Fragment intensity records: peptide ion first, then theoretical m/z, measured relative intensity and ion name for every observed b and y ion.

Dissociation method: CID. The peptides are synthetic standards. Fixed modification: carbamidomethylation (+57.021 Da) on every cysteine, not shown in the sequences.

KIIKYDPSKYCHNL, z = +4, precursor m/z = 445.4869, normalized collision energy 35
132.1019	13	y1
161.7933	1	b4^3+
178.1388	1	b3^2+
192.1055	1	y3^2+
216.1477	4	b5^3+
242.1863	22	b2
246.1448	40	y2
254.4901	2	b6^3+
272.1208	6	y4^2+
278.8024	30	y6^3+
315.8517	9	b8^3+
323.7180	16	b5^2+
340.1640	39	y8^3+
353.6525	51	y5^2+
355.2704	37	b3
358.5500	43	b9^3+
378.5063	13	y9^3+
381.2314	346	b6^2+
383.2037	16	y3
412.9044	249	b10^3+
417.7000	93	y6^2+
432.8608	77	y10^3+
461.2160	19	y7^2+
466.2480	20	b11^3+
473.2738	12	b8^2+
475.5591	18	y11^3+
483.3653	29	b4
509.7424	924	y8^2+
511.9343	163	b12^3+
513.2538	230	y12^3+
537.3213	17	b9^2+
543.2344	33	y4
549.9485	784	b13^3+
550.9485	999	y13^3+
567.2559	39	y9^2+
646.4286	15	b5
648.7875	76	y10^2+
706.2977	27	y5
712.8350	103	y11^2+
761.4556	71	b6
767.3978	13	b12^2+
769.3770	32	y12^2+
834.3927	9	y6
858.5084	1	b7
921.4247	5	y7
945.5404	4	b8
1018.4775	2	y8
1296.5677	1	y10

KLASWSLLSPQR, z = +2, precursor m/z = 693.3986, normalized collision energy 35
242.1863	62	b2
303.1775	51	y2
313.2234	91	b3
337.1870	12	b6^2+
357.2189	34	y6^2+
400.2303	432	y3
400.2554	432	b4
450.2711	17	b8^2+
487.2623	999	y4
537.2905	49	y9^2+
542.3135	44	b10^2+
572.8091	93	y10^2+
586.3348	378	b5
600.3464	414	y5
606.3428	47	b11^2+
629.3511	392	y11^2+
673.3668	170	b6
713.4304	265	y6
786.4509	208	b7
800.4625	766	y7
899.5349	531	b8
986.5418	665	y8
986.5670	665	b9
1073.5739	383	y9
1083.6198	6	b10
1144.6110	771	y10
1211.6783	118	b11
1257.6949	364	y11

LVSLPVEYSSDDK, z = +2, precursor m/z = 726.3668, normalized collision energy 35
213.1598	34	b2
262.1397	11	y2
300.1918	52	b3
377.1667	12	y3
413.2758	61	b4
422.1720	1	y7^2+
464.1987	22	y4
471.7062	1	y8^2+
510.3286	6	b5
520.2325	116	y9^2+
551.2308	43	y5
576.7746	25	y10^2+
609.3970	11	b6
620.2906	52	y11^2+
669.8248	14	y12^2+
714.2941	38	y6
738.4396	3	b7
843.3367	38	y7
901.5029	8	b8
942.4051	28	y8
988.5350	5	b9
1039.4579	999	y9
1075.5670	2	b10
1152.5419	60	y10
1190.5940	14	b11
1239.5740	456	y11
1305.6208	8	b12
1338.6423	4	y12

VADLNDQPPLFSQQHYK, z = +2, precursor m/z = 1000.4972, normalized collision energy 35
286.1397	6	b3
310.1761	9	y2
399.2238	9	b4
447.2350	19	y3
513.2667	17	b5
574.2984	3	y9^2+
575.2936	15	y4
622.8248	39	y10^2+
628.2937	70	b6
703.3522	18	y5
744.3675	10	y12^2+
756.3522	90	b7
790.3842	141	y6
801.3890	19	y13^2+
845.9128	4	b15^2+
853.4050	12	b8
857.9310	112	y14^2+
915.4445	61	y15^2+
927.4445	25	b16^2+
937.4526	110	y7
950.9630	8	y16^2+
1050.5367	16	y8
1063.5419	19	b10
1147.5895	126	y9
1210.6102	26	b11
1244.6422	999	y10
1297.6423	7	b12
1372.7008	95	y11
1425.7009	5	b13
1487.7278	50	y12
1553.7594	9	b14
1601.7706	23	y13
1690.8184	20	b15
1714.8547	1	y14
1829.8817	1	y15
1853.8817	2	b16

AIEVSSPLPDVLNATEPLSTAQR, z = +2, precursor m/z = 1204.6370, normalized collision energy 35
374.2146	29	y3
413.2395	15	b4
475.2623	41	y4
500.2715	12	b5
562.2944	106	y5
587.3035	32	b6
594.3044	4	y11^2+
675.3784	14	y6
684.3563	16	b7
700.3806	7	y13^2+
772.4312	999	y7
797.4404	121	b8
806.4205	78	y15^2+
862.9625	15	y16^2+
894.4931	13	b9
901.4738	258	y8
911.4889	260	y17^2+
955.0049	234	y18^2+
998.5209	158	y19^2+
1002.5214	264	y9
1009.5201	22	b10
1048.0552	155	y20^2+
1073.5586	198	y10
1108.5885	110	b11
1112.5764	105	y21^2+
1187.6014	345	y11
1221.6725	66	b12
1300.6855	235	y12
1335.7155	58	b13
1399.7540	75	y13
1406.7526	131	b14
1507.8003	122	b15
1514.7809	22	y14
1611.8336	796	y15
1636.8429	387	b16
1724.9177	15	y16
1733.8956	8	b17
1821.9705	362	y17
1846.9796	62	b18
1909.0026	91	y18
1934.0117	32	b19
1996.0345	62	y19

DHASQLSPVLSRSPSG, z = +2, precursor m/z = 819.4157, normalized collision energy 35
253.0931	106	b2
260.1241	29	y3
324.1302	163	b3
347.1561	22	y4
411.1623	62	b4
418.6985	4	b8^2+
450.2509	18	y9^2+
468.2327	17	b9^2+
503.2572	126	y5
539.2208	155	b5
550.3090	44	y11^2+
568.2908	21	b11^2+
590.2892	393	y6
614.3383	29	y12^2+
646.3413	77	b12^2+
652.3049	390	b6
689.8573	167	b13^2+
693.3728	32	y14^2+
703.3734	321	y7
738.3837	111	b14^2+
739.3369	394	b7
761.9023	400	y15^2+
781.8997	236	b15^2+
802.4418	336	y8
836.3897	11	b8
899.4945	999	y9
935.4581	133	b9
986.5266	806	y10
1048.5422	246	b10
1099.6106	307	y11
1135.5742	68	b11
1227.6692	111	y12
1291.6753	55	b12
1314.7012	263	y13
1378.7074	70	b13
1385.7383	212	y14
1562.7921	1	b15

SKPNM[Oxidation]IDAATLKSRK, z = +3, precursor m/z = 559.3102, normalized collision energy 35
214.1186	2	b4^2+
216.1343	91	b2
303.2139	5	y2
313.1870	4	b3
316.2161	6	y5^2+
344.1783	4	b6^2+
366.7400	13	y6^2+
390.2459	45	y3
402.2585	9	y7^2+
427.2299	9	b4
437.2104	7	b8^2+
437.7771	113	y8^2+
472.7289	30	b9^2+
495.2906	56	y9^2+
518.3409	74	y4
523.2527	31	b10^2+
551.8326	11	y10^2+
574.2654	11	b5
579.7948	10	b11^2+
625.3503	41	y11^2+
631.4250	23	y5
643.8423	16	b12^2+
682.3718	48	y12^2+
687.3494	13	b6
687.3583	13	b13^2+
730.8981	999	y13^2+
765.4089	66	b14^2+
794.9456	3	y14^2+
802.3763	40	b7
803.5098	24	y7
873.4135	11	b8
874.5469	37	y8
944.4506	10	b9
989.5738	23	y9
1045.4983	5	b10
1102.6578	4	y10
1158.5823	5	b11
1286.6772	1	b12